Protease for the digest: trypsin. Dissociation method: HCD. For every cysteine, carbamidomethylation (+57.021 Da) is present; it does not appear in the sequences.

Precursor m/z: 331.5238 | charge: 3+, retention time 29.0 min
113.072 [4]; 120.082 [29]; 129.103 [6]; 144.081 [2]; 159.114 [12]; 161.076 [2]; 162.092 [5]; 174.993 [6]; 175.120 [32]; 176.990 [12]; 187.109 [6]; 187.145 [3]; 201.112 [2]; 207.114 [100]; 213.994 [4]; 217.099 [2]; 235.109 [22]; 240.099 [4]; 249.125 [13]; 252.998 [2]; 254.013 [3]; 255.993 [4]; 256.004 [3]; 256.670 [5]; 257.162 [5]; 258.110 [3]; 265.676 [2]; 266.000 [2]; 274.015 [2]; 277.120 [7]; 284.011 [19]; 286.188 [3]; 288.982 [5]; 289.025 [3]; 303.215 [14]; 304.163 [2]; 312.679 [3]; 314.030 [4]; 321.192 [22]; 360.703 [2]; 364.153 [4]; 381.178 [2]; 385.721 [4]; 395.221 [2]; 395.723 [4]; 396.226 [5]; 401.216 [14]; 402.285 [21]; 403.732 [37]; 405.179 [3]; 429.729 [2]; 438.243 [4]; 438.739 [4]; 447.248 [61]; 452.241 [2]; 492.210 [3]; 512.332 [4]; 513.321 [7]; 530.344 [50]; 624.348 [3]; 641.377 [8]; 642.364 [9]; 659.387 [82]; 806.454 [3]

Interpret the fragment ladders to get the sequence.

With a charge of 3+, the precursor at m/z 331.5238 amounts to 991.550 Da as a neutral molecule.

We read the y series from the C-terminus, starting from water plus a proton (19.018):
y1 175.120: +156.102 = R
y2 303.215: +128.095 = K
y3 402.285: +99.070 = V
y4 530.344: +128.059 = Q
y5 659.387: +129.043 = E
y6 806.454: +147.067 = F
Going from the last y ion to the whole peptide (MH+): 186.10 = maybe S + V; order not shown

These steps get as far as {186.10}FEQVKR, leaving the gaps open.

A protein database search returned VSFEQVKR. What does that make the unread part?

- VS: calculated 186.100, observed 186.10
Peptide mass: 991.545 Da (calculated).

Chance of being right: 99%
Fragment matches: y1 = 175.120, y2 = 303.215, y3 = 402.285, y4 = 530.344, y4++ = 265.676, y5 = 659.387, y6 = 806.454, y6++ = 403.732, y7++ = 447.248, b2 = 187.109, y2-NH3 = 286.188, y4-H2O = 512.332, y4-NH3 = 513.321, y4-NH3++ = 257.162, y5-H2O = 641.377, y5-NH3 = 642.364, y5-H2O++ = 321.192, y6-NH3++ = 395.221, y7-H2O++ = 438.243, y7-NH3++ = 438.739, b7-NH3++ = 401.216, a2 = 159.114, int(SF-CO) = 207.114, int(SF-H2O) = 217.099, int(SF) = 235.109, int(EQ-H2O) = 240.099, int(FE-CO) = 249.125, int(EQ) = 258.110, int(FE) = 277.120, int(SFE) = 364.153, int(FEQ) = 405.179, int(SFEQ) = 492.210, imm F = 120.082